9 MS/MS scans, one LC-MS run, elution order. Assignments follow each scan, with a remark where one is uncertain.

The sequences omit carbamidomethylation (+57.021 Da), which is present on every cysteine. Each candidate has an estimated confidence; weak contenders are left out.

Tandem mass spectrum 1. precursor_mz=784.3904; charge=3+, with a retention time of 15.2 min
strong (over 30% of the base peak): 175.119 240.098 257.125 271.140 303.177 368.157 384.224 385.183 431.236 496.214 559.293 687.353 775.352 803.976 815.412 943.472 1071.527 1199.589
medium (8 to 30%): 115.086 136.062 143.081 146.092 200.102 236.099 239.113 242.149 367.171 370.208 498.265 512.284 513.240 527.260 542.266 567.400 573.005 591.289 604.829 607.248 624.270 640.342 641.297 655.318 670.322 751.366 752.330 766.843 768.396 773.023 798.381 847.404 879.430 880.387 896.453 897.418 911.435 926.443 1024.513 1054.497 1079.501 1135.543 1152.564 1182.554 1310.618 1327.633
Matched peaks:
ion	m/z
y_1+	175.119
y_2+	303.177
y_3+	431.236
y_4+	559.293
y_5+	687.353
y_6+	815.412
y_7+	943.472
y_8+	1071.527
y_9+	1199.589
y_10+	1327.633
b_2+	143.081
b_3+	271.140
b_4+	384.224
b_5+	512.284
b_6+	640.342
b_7+	768.396
b_8+	896.453
b_9+	1024.513
b_10+	1152.564
y_4-NH3+	542.266
y_5-NH3+	670.322
y_6-NH3+	798.381
y_7-NH3+	926.443
y_8-NH3+	1054.497
y_9-NH3+	1182.554
y_10-NH3+	1310.618
b_7-NH3+	751.366
b_8-NH3+	879.430
b_10-NH3+	1135.543
a_2+	115.086
AQ internal	200.102
QL internal	242.149
QQ internal	257.125
QLQ internal	370.208
QQQ internal	385.183
QLQQ internal	498.265
QQQQ internal	513.240
Candidate sequences: {"AAQLQQQQQQQQQQQQQQR": 0.99}
Modified residues: none
Theoretical neutral mass: 2350.1486 Da
Precursor mass error: +0.3 ppm
Organism: Mus musculus
Neutral mass: 2350.149 Da

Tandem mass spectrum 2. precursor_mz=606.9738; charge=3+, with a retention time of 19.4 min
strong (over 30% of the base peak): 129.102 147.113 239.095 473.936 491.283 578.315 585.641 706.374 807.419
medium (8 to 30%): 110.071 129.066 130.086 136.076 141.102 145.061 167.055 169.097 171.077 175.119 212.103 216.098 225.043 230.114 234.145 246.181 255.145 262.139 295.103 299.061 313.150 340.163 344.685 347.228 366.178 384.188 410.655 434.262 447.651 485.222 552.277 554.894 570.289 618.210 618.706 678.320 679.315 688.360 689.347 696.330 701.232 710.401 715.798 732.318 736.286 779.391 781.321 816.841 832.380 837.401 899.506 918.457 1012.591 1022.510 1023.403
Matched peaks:
ion	m/z
y_1+	147.113
y_2+	234.145
y_9+	899.506
y_10+	1012.591
b_7+	736.286
y_1-H2O+	129.102
y_1-NH3+	130.086
b_13-NH3++	678.320
precursor-CH4SO+++	585.641
Candidate sequences: {"RCSAGM[Oxidation]GALAQRPGGVSK": 0.90}
Modified residues: oxidation on M6
Theoretical neutral mass: 1817.8989 Da
Precursor mass error: +0.4 ppm
Organism: Mus musculus
Neutral mass: 1817.900 Da

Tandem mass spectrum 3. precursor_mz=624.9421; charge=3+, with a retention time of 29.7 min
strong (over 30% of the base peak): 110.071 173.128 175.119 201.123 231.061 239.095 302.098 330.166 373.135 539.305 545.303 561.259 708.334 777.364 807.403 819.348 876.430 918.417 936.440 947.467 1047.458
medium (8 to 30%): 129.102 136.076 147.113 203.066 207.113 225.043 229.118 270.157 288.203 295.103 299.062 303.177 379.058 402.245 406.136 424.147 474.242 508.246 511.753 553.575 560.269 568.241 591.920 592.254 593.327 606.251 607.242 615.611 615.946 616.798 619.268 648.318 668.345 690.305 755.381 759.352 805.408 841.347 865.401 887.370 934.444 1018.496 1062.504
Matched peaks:
ion	m/z
y_1+	175.119
y_2+	303.177
y_4+	561.259
y_5+	690.305
y_6+	819.348
b_2+	229.118
a_2+	201.123
precursor-NH3+++	619.268
Candidate sequences: {"DLPGDLEGQEEEEEQR": 0.90}
Modified residues: none
Theoretical neutral mass: 1871.8021 Da
Precursor mass error: +1.3 ppm
Organism: Mus musculus
Neutral mass: 1871.804 Da
Apparently also in the isolation window: DDAAVETAEEAK (2+, m/z 624.78): y_1+ 147.113, b_2+ 231.061, b_3+ 302.098, b_4+ 373.135, y_6+ 648.318, y_7+ 777.364, y_8+ 876.430, y_9+ 947.467

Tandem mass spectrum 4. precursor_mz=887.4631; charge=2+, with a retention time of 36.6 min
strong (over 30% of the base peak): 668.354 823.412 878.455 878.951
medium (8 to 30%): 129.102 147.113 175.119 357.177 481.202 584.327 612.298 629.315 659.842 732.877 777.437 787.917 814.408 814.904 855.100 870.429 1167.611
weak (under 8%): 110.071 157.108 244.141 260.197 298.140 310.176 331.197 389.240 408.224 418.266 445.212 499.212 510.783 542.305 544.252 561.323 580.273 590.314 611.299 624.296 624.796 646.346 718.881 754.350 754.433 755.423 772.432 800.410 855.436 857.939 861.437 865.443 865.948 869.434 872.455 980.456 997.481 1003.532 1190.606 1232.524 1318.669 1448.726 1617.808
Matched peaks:
ion	m/z
y_1+	147.113
y_2+	310.176
y_8+	980.456
y_14+	1617.808
b_2+	244.141
b_5+	584.327
b_9++	510.783
b_12++	668.354
b_13++	732.877
b_14++	814.408
y_1-H2O+	129.102
y_14-H2O++	800.410
b_7-NH3+	777.437
b_9-NH3+	1003.532
b_12-NH3+	1318.669
b_12-NH3++	659.842
precursor-H2O++	878.455
precursor-NH3++	878.951
b_14++ 13C	814.904
Candidate sequences: {"RSPSRPLPEVTDEYK": 0.99}
Modified residues: none
Theoretical neutral mass: 1772.9057 Da
Precursor mass error: +3.3 ppm
Organism: Mus musculus
Neutral mass: 1772.912 Da

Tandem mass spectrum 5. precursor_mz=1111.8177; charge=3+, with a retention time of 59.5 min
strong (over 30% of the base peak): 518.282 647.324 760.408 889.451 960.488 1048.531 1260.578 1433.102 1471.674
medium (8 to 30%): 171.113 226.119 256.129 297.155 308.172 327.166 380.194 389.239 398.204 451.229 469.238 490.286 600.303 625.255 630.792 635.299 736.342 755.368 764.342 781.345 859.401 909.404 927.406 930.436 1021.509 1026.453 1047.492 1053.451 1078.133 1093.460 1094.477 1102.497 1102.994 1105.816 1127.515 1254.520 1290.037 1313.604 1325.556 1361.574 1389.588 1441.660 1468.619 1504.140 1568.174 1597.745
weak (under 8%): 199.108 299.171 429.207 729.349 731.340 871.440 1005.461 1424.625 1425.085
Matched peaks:
ion	m/z
y_4+	600.303
y_5+	729.349
y_7+	1005.461
y_10+	1260.578
y_10++	630.792
y_12+	1471.674
y_12++	736.342
y_18++	1053.451
y_22++	1254.520
y_23++	1290.037
y_24++	1325.556
y_26++	1389.588
y_27++	1433.102
y_28++	1468.619
y_29++	1504.140
y_31++	1568.174
y_32+++	1078.133
b_2+	199.108
b_3+	256.129
b_4+	327.166
b_5+	398.204
b_6+	469.238
b_10+	755.368
b_5-H2O+	380.194
b_6-H2O+	451.229
a_2+	171.113
a_4+	299.171
precursor-H2O+++	1105.816
PGA internal	226.119
PGAA internal	297.155
Candidate sequences: {"TPGAAASGAAAASEDGSCGCLPNPGTFEECHRK": 0.90}
Modified residues: only the fixed ones
Theoretical neutral mass: 3332.4245 Da
Precursor mass error: +2.0 ppm
Organism: Mus musculus
Neutral mass: 3332.431 Da

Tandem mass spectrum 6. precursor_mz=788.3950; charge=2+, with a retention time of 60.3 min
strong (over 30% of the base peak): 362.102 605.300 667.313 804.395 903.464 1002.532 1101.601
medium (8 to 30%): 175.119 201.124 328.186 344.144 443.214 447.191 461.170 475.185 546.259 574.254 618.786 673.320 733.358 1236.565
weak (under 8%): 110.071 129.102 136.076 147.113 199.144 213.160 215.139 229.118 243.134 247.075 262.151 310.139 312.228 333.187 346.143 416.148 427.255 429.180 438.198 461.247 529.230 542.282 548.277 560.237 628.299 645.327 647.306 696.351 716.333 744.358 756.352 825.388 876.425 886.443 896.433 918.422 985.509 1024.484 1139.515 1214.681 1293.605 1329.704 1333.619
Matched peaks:
ion	m/z
y_1+	175.119
y_2+	262.151
y_3+	333.187
y_4+	461.247
y_5+	548.277
y_6+	605.300
y_7+	733.358
y_8+	804.395
y_9+	903.464
y_10+	1002.532
y_11+	1101.601
y_12+	1214.681
y_13+	1329.704
b_2+	247.075
b_3+	362.102
b_4+	475.185
b_5+	574.254
b_6+	673.320
y_7-NH3+	716.333
y_9-NH3+	886.443
y_10-NH3+	985.509
a_4+	447.191
a_5+	546.259
a_6+	645.327
VV internal	199.144
DI-CO internal	201.124
IV internal	213.160
DI internal	229.118
IVV internal	312.228
DIV internal	328.186
DDI internal	344.144
DIVV internal	427.255
DDIV internal	443.214
Candidate sequences: {"MDDIVVVAQGSQASR": 0.99}
Modified residues: none
Theoretical neutral mass: 1574.7723 Da
Precursor mass error: +2.0 ppm
Organism: Mus musculus
Neutral mass: 1574.775 Da

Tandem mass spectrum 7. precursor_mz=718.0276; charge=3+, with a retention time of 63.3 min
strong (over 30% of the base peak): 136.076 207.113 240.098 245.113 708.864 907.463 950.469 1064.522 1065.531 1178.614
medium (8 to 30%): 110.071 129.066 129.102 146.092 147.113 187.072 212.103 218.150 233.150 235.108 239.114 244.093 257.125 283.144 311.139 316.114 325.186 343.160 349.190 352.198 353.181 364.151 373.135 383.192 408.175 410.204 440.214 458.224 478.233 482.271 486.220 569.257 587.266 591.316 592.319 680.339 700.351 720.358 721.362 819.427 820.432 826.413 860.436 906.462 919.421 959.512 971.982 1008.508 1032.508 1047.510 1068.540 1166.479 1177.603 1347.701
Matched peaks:
ion	m/z
y_1+	147.113
y_4+	482.271
y_8+	950.469
y_9+	1064.522
y_10+	1177.603
y_12+	1347.701
b_2+	235.108
b_3+	364.151
y_1-H2O+	129.102
y_5-H2O+	592.319
y_6-H2O+	721.362
y_18-NH3++	1032.508
a_2+	207.113
LNP internal	325.186
EVN internal	343.160
imm H	110.071
imm Y	136.076
Candidate sequences: {"AYEVNEVGILNPNEQPTHK": 0.90}
Modified residues: none
Theoretical neutral mass: 2151.0596 Da
Precursor mass error: +0.6 ppm
Organism: Mus musculus
Neutral mass: 2151.061 Da
Apparently also in the isolation window: QQLGTSVELEMAK (2+, m/z 717.37): y_2+ 218.150, b_2+ 257.125, y_3+ 349.190, y_4+ 478.233, y_5+ 591.316, y_6+ 720.358, y_7+ 819.427, y_8+ 906.462

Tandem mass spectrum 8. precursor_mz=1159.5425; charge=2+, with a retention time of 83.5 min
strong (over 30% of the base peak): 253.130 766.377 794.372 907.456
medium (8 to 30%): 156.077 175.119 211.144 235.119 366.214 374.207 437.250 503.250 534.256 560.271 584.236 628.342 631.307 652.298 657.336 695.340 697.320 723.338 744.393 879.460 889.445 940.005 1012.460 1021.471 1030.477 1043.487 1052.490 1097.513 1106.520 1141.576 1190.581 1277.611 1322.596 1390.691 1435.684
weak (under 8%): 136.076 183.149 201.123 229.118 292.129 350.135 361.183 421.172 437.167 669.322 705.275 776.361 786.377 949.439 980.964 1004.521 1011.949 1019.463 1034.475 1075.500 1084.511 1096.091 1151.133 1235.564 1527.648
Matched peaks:
ion	m/z
y_1+	175.119
y_3+	361.183
y_6+	628.342
b_2+	229.118
y_10-H2O+	1106.520
a_2+	201.123
imm Y	136.076
Candidate sequences: {"DLYANTVLSCGTTMYPGIADR": 0.60}
Neutral mass: 2317.070 Da

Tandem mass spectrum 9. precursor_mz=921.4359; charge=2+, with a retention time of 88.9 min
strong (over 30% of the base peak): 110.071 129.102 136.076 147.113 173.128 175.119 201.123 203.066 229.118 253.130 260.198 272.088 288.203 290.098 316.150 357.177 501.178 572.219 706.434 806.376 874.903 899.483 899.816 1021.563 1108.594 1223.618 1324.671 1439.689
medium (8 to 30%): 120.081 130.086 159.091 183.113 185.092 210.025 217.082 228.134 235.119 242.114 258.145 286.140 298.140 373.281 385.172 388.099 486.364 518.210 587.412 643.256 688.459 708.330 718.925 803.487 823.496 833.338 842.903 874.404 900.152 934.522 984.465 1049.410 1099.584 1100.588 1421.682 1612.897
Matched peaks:
ion	m/z
y_1+	147.113
y_2+	260.198
y_3+	373.281
y_4+	486.364
y_5+	587.412
y_6+	688.459
y_7+	803.487
y_8+	934.522
y_9+	1021.563
y_10+	1108.594
y_11+	1223.618
y_12+	1324.671
y_13+	1439.689
b_2+	203.066
b_3+	290.098
b_5+	518.210
y_1-H2O+	129.102
y_1-NH3+	130.086
y_13-H2O+	1421.682
b_3-H2O+	272.088
b_4-H2O+	385.172
SL-CO internal	173.128
SL-H2O internal	183.113
SL internal	201.123
DT internal	217.082
LD internal	229.118
DSL-H2O internal	298.140
DSL internal	316.150
Candidate sequences: {"SDSLDTDSSMDTTLILK": 0.99}
Modified residues: none
Theoretical neutral mass: 1840.8612 Da
Precursor mass error: -2.1 ppm
Organism: Mus musculus
Neutral mass: 1840.857 Da

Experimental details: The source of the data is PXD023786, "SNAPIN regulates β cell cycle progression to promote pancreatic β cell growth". Source species: Mus musculus. The sample: strain: Min6; material: pancreatic beta cell line cells; treatment: anti-Flag pull-down; extract: Flag immunoprecipitation eluate. Proteins were proteolysed with trypsin. Spectra were recorded on Orbitrap Fusion Lumos using HCD fragmentation.